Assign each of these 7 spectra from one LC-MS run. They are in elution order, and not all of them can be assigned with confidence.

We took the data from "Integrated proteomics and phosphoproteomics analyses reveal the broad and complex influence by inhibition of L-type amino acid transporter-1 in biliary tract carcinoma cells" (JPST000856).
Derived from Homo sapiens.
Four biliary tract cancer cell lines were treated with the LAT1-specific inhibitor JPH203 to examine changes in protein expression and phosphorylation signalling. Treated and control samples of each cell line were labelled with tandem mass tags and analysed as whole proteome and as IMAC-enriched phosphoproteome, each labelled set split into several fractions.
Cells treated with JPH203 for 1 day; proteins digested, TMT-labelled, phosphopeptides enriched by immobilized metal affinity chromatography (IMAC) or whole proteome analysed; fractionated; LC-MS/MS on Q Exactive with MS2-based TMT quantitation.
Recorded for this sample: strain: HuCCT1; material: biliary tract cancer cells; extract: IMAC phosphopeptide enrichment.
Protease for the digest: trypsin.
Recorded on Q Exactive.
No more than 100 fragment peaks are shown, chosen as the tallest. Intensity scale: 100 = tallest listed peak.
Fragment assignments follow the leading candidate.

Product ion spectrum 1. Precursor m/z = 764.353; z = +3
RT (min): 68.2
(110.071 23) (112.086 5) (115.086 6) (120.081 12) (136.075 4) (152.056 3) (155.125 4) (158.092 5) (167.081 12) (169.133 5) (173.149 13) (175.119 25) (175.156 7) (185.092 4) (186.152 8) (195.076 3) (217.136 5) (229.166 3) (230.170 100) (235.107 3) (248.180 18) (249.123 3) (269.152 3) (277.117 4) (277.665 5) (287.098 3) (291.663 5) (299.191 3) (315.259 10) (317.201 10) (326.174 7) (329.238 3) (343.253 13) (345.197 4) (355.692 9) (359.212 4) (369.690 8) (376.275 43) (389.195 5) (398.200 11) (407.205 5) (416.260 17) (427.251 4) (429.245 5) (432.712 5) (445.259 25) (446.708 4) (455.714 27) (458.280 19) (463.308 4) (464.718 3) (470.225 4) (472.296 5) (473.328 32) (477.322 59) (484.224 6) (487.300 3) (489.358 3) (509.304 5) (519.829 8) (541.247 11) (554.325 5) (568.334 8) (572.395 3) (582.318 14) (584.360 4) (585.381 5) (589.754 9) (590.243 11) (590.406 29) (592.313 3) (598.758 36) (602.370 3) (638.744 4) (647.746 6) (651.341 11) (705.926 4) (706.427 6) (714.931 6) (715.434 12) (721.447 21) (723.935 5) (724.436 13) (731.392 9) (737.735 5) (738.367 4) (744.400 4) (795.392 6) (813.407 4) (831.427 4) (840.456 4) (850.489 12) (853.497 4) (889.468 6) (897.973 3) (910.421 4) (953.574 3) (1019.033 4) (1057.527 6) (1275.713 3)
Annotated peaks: 376.275 -> y1 +K(tmt), 477.322 -> y2 +T, 590.406 -> y3 +I, 721.447 -> y4 +M, 850.489 -> y5 +E, 317.201 -> b1 +(tmt)-S, 445.259 -> b2 +Q, 582.318 -> b3 +H, 291.663 -> b3++, 647.746 -> b10++, 572.395 -> y3-H2O, 427.251 -> b2-H2O, 651.341 -> b4-H3PO4, 326.174 -> b4-H3PO4++, 738.367 -> b5-H3PO4, 369.690 -> b5-H3PO4++, 795.392 -> b6-H3PO4, 398.200 -> b6-H3PO4++, 910.421 -> b7-H3PO4, 455.714 -> b7-H3PO4++, 484.224 -> b8-H3PO4++, 541.247 -> b9-H3PO4++, 598.758 -> b10-H3PO4++, 638.744 -> b10-H2O++, 554.325 -> a3, 249.123 -> int(FE-CO), 277.117 -> int(FE), 287.098 -> int(N(deam)GN), 110.071 -> imm(H), 120.081 -> imm(F), 230.170 -> intact tag
Proposed peptide: (tmt)-SQHS(ph)SGN(deam)GNDFEMITK(tmt), probability 0.90
Elemental formula: C87[13C]8H150N23[15N]2O36PS
Calculated monoisotopic mass: 2290.0343 Da
Share of listed intensity explained: 53%
Backbone bonds with an ion: 9 of 15
Protein match: Translocation protein SEC62 (SEC62, Q99442)
Organism: Homo sapiens
Neutral mass: 2290.037 Da

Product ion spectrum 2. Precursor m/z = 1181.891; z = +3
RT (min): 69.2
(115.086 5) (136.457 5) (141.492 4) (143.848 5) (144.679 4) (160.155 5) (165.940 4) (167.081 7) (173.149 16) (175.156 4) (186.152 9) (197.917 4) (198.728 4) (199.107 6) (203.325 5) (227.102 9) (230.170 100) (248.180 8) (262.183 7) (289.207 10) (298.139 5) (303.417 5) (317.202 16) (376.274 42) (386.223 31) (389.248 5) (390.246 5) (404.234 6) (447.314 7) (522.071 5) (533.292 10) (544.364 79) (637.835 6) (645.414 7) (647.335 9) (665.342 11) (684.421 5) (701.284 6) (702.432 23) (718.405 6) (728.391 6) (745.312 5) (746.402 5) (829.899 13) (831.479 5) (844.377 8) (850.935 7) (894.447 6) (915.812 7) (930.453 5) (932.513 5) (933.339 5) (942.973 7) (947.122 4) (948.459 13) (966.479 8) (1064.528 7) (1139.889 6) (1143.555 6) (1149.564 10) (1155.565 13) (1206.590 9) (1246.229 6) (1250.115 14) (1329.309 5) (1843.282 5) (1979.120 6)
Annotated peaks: 376.274 -> y1 +K(tmt), 447.314 -> y2 +A, 544.364 -> y3 +P, 645.414 -> y4 +T, 702.432 -> y5 +G, 831.479 -> y6 +E, 932.513 -> y7 +T, 1149.564 -> y9 +GC(cam), 1206.590 -> y10 +G, 829.899 -> y14++, 317.202 -> b1 +(tmt)-S, 745.312 -> b4 +S(ph)FN, 844.377 -> b5 +V, 684.421 -> y5-H2O, 1155.565 -> y21-NH3++, 386.223 -> b2-H3PO4, 533.292 -> b3-H3PO4, 647.335 -> b4-H3PO4, 746.402 -> b5-H3PO4, 948.459 -> b7-H3PO4, 637.835 -> b10-H3PO4++, 289.207 -> a1, 199.107 -> int(TP), 227.102 -> int(PE), 298.139 -> int(PEA), 230.170 -> intact tag
Proposed peptide: (tmt)-SS(ph)FNVSDVARPEAAGSPPEEGGC(cam)TEGTPAK(tmt) at M+1, probability 0.95
Elemental formula: C140[13C]8H235N38[15N]2O56PS
Calculated monoisotopic mass: 3541.6438 Da
Share of listed intensity explained: 64%
Backbone bonds with an ion: 13 of 29
Protein match: Rho GTPase-activating protein 45 (ARHGAP45, Q92619)
Organism: Homo sapiens
Neutral mass: 3542.651 Da (M+1 peak)

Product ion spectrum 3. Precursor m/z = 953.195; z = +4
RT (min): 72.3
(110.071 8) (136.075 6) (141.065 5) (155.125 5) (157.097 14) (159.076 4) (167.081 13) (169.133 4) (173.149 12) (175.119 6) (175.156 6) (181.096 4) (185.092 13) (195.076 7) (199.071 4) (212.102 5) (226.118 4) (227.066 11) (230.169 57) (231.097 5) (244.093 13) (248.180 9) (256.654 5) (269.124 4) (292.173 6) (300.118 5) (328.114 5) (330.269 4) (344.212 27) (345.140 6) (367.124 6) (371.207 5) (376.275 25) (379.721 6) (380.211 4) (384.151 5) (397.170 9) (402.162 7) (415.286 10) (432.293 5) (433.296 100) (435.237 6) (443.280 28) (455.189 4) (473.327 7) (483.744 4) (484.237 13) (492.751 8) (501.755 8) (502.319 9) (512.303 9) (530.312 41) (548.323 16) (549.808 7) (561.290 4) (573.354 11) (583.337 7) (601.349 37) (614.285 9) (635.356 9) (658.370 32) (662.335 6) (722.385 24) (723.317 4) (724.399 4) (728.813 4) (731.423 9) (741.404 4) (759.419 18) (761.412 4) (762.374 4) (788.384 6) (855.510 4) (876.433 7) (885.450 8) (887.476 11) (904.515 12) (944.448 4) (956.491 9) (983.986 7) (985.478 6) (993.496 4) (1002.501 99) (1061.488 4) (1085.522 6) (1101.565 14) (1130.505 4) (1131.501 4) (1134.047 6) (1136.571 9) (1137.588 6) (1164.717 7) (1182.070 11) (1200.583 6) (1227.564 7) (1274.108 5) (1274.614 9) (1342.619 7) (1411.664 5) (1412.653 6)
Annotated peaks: 376.275 -> y1 +K(tmt), 433.296 -> y2 +G, 548.323 -> y3 +N(deam), 635.356 -> y4 +S, 722.385 -> y5 +S, 885.450 -> y6 +Y, 956.491 -> y7 +A, 1200.583 -> y9 +PM(ox), 344.212 -> b1 +(tmt)-N, 443.280 -> b2 +V, 530.312 -> b3 +S, 601.349 -> b4 +A, 658.370 -> b5 +G, 759.419 -> b6 +T, 887.476 -> b7 +Q, 1002.501 -> b8 +D, 1101.565 -> b9 +V, 1136.571 -> y9-CH4SO, 512.303 -> b3-H2O, 583.337 -> b4-H2O, 741.404 -> b6-H2O, 985.478 -> b8-NH3, 415.286 -> a2, 502.319 -> a3, 573.354 -> a4, 731.423 -> a6, 141.065 -> int(SA-H2O), 157.097 -> int(PS-CO), 159.076 -> int(SA), 167.081 -> int(PS-H2O), 185.092 -> int(PS), 244.093 -> int(QD), 300.118 -> int(PSD), 345.140 -> int(TQD), 397.170 -> int(PPSD), 402.162 -> int(GTQD), 136.075 -> imm(Y), 230.169 -> intact tag
Proposed peptide: (tmt)-NVSAGTQDVPS(ph)PPSDYVERVDSPM(ox)AYSSN(deam)GK(tmt), probability 0.90
Elemental formula: C153[13C]8H252N39[15N]2O61PS
Calculated monoisotopic mass: 3808.7545 Da
Share of listed intensity explained: 66%
Backbone bonds with an ion: 17 of 30
Protein match: Occludin (OCLN, Q16625)
Organism: Homo sapiens
Neutral mass: 3808.751 Da

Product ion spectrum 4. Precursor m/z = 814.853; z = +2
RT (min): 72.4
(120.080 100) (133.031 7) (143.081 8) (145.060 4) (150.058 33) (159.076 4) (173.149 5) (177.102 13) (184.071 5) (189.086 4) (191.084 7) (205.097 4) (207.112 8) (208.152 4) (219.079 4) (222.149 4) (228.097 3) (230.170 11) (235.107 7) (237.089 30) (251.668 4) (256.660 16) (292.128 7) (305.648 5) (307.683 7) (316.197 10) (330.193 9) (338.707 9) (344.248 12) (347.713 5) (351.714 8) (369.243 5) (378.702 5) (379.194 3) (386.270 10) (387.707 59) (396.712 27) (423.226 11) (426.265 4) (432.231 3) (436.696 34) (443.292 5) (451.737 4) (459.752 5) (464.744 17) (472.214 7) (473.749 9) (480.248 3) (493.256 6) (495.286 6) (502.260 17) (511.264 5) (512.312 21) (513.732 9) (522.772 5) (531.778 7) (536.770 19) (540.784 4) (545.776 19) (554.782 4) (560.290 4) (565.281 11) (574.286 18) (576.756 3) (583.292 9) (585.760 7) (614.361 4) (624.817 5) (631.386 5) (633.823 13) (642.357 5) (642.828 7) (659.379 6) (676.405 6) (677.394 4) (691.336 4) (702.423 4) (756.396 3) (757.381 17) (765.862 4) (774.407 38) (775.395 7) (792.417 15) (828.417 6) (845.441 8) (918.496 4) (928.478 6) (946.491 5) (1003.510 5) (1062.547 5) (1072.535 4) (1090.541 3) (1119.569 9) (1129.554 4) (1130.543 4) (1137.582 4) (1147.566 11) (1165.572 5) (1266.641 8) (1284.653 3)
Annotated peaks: 150.058 -> y1 +M, 237.089 -> y2 +S, 386.270 -> b1 +(tmt)-R, 443.292 -> b2 +G, 472.214 -> b6++, 219.079 -> y2-H2O, 426.265 -> b2-NH3, 512.312 -> b3-H3PO4, 659.379 -> b4-H3PO4, 774.407 -> b5-H3PO4, 845.441 -> b6-H3PO4, 423.226 -> b6-H3PO4++, 946.491 -> b7-H3PO4, 473.749 -> b7-H3PO4++, 513.732 -> b7-H2O++, 1003.510 -> b8-H3PO4, 502.260 -> b8-H3PO4++, 1090.541 -> b9-H3PO4, 545.776 -> b9-H3PO4++, 585.760 -> b9-H2O++, 1147.566 -> b10-H3PO4, 574.286 -> b10-H3PO4++, 691.336 -> b12-H3PO4++, 765.862 -> p-H3PO4++, 292.128 -> int(SGF), 120.080 -> imm(F), 230.170 -> intact tag
Proposed peptide: (tmt)-RGS(ph)FDATGSGFSM, probability 0.99
Elemental formula: C63[13C]4H103N17[15N]O25PS
Calculated monoisotopic mass: 1627.6905 Da
Share of listed intensity explained: 42%
Backbone bonds with an ion: 5 of 12
Protein match: Plectin (PLEC, Q15149)
Organism: Homo sapiens
Neutral mass: 1627.691 Da

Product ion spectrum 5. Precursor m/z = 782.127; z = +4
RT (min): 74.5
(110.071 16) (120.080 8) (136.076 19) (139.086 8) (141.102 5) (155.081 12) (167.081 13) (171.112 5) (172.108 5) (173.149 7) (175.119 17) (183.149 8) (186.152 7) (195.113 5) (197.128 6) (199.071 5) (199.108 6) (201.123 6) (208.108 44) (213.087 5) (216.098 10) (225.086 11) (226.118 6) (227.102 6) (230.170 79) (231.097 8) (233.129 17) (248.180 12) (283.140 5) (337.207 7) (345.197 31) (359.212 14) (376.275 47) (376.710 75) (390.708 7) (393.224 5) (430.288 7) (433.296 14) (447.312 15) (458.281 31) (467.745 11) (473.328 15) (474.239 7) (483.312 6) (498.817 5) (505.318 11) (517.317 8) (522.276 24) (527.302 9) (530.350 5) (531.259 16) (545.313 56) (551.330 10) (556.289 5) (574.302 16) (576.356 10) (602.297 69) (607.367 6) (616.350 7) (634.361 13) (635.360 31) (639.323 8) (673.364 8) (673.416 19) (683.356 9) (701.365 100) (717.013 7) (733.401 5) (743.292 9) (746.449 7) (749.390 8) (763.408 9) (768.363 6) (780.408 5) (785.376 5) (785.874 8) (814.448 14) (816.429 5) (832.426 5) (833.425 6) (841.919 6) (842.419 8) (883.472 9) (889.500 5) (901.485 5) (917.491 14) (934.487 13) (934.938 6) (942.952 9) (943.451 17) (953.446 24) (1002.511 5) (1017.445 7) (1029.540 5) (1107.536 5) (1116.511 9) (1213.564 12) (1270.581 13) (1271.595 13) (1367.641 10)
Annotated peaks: 376.275 -> y1 +K(tmt), 505.318 -> y2 +E, 634.361 -> y3 +E, 749.390 -> y4 +D, 345.197 -> b1 +(tmt)-D, 474.239 -> b2 +E, 531.259 -> b3 +G, 602.297 -> b4 +A, 701.365 -> b5 +V, 814.448 -> b6 +I, 901.485 -> b7 +S, 1029.540 -> b8 +Q, 616.350 -> y3-H2O, 832.426 -> y5-H3PO4, 785.376 -> y12-H3PO4++, 841.919 -> y13-H3PO4++, 942.952 -> y15-H3PO4++, 683.356 -> b5-H2O, 883.472 -> b7-H2O, 574.302 -> a4, 110.071 -> imm(H), 230.170 -> intact tag, 635.360 -> y3 iso1, 785.874 -> y12-H3PO4++ iso1, 833.425 -> y5-H3PO4 iso1, 842.419 -> y13-H3PO4++ iso1, 943.451 -> y15-H3PO4++ iso1
Proposed peptide: (tmt)-DEGAVISQISDISNRDGHAT(ph)DEEK(tmt) at M+1, probability 0.75; (tmt)-DEGAVISQISDIS(ph)NRDGHATDEEK(tmt) at M+1, probability 0.25
The fragments leave the site open.
Protein match: Transforming acidic coiled-coil-containing protein 1 (TACC1, O75410)
Organism: Homo sapiens
Neutral mass: 3124.479 Da (M+1 peak)

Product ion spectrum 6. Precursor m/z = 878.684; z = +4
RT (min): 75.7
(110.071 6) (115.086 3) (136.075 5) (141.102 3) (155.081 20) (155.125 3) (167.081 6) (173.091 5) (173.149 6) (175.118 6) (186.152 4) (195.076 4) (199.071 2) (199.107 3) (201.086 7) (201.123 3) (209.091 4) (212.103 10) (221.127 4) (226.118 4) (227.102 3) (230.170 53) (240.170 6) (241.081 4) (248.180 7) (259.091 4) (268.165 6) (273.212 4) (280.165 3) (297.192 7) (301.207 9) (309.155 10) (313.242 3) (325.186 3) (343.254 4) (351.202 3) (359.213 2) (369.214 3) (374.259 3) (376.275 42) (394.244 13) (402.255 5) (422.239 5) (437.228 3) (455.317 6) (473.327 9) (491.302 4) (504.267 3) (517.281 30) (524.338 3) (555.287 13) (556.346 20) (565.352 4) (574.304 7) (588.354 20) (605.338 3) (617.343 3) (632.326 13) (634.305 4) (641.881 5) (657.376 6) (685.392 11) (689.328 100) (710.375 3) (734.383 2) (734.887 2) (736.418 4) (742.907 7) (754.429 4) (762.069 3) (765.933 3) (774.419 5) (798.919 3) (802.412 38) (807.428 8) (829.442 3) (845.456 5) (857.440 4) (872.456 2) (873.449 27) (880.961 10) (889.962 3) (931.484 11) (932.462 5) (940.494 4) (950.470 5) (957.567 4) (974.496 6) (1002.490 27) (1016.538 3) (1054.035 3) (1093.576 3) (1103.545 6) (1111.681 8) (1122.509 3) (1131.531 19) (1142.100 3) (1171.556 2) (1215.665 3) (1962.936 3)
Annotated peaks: 376.275 -> y1 +K(tmt), 491.302 -> y2 +D, 588.354 -> y3 +P, 605.338 -> y6++ +PK(tmt)S(ph), 734.383 -> y9++ +SGN, 301.207 -> b1 +(tmt)-A, 402.255 -> b2 +T, 517.281 -> b3 +D, 574.304 -> b4 +G, 689.328 -> b5 +D, 802.412 -> b6 +L, 873.449 -> b7 +A, 657.376 -> y4-H3PO4, 1111.681 -> y6-H3PO4, 556.346 -> y6-H3PO4++, 641.881 -> y8-H3PO4++, 685.392 -> y9-H3PO4++, 742.907 -> y10-H3PO4++, 807.428 -> y11-H3PO4++, 880.961 -> y12-H3PO4++, 931.484 -> y13-H3PO4++, 1016.538 -> y15-H3PO4++, 1093.576 -> y17-H3PO4++, 1142.100 -> y18-H3PO4++, 273.212 -> a1, 374.259 -> a2, 774.419 -> a6, 845.456 -> a7, 155.081 -> int(PG), 199.107 -> int(EP-CO), 209.091 -> int(EP-H2O), 212.103 -> int(NP), 227.102 -> int(EP), 268.165 -> int(PGL), 309.155 -> int(PGPG), 325.186 -> int(GPGL), 369.214 -> int(PGLT), 422.239 -> int(PGPGL), 455.317 -> int(PK(tmt)), 230.170 -> intact tag, 734.887 -> y9++ iso1
Proposed peptide: (tmt)-ATDGDLAQEPGPGLTFEDSGNPK(tmt)S(ph)PDK(tmt) at M+1, probability 0.99
Elemental formula: C140[13C]12H240N34[15N]3O55P
Calculated monoisotopic mass: 3509.7172 Da
Share of listed intensity explained: 64%
Backbone bonds with an ion: 12 of 26
Protein match: Trinucleotide repeat-containing gene 18 protein (TNRC18, O15417)
Organism: Homo sapiens
Neutral mass: 3510.707 Da (M+1 peak)

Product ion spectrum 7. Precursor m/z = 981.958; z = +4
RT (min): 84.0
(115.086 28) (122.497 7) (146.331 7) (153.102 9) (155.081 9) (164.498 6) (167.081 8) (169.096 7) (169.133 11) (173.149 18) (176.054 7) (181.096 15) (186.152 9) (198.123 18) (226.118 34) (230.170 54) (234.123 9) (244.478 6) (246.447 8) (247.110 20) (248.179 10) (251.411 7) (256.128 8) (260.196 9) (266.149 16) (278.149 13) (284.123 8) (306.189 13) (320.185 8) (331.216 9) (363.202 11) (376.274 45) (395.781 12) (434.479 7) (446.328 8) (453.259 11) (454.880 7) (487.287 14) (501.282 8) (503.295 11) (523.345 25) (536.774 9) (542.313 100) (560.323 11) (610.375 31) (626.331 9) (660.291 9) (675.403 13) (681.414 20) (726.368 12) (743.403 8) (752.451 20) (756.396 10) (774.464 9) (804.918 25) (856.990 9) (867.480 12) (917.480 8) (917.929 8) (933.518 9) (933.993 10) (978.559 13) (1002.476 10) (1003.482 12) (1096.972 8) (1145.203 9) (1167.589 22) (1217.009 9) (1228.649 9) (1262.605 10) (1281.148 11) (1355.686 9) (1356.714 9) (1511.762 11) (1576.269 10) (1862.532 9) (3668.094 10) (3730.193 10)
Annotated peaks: 376.274 -> y1 +K(tmt), 523.345 -> y2 +F, 610.375 -> y3 +S, 681.414 -> y4 +A, 752.451 -> y5 +A, 867.480 -> y6 +D, 1355.686 -> y10, 331.216 -> b1 +(tmt)-T, 1511.762 -> y12-H3PO4, 756.396 -> y12-H3PO4++, 804.918 -> y13-H3PO4++, 1167.589 -> y19-H3PO4++, 542.313 -> b3-H3PO4, 1002.476 -> b7-H3PO4, 266.149 -> int(PAP), 230.170 -> intact tag, 1003.482 -> b7-H3PO4 iso1
Proposed peptide: (tmt)-TQT(ph)PPVS(ph)PAPQPTEERLPSS(ph)PVYEDAASFK(tmt), probability 0.70; (tmt)-TQT(ph)PPVS(ph)PAPQPTEERLPS(ph)SPVYEDAASFK(tmt), probability 0.15
The fragments leave the site open.
Protein match: Src substrate cortactin (CTTN, Q14247)
Organism: Homo sapiens
Neutral mass: 3923.803 Da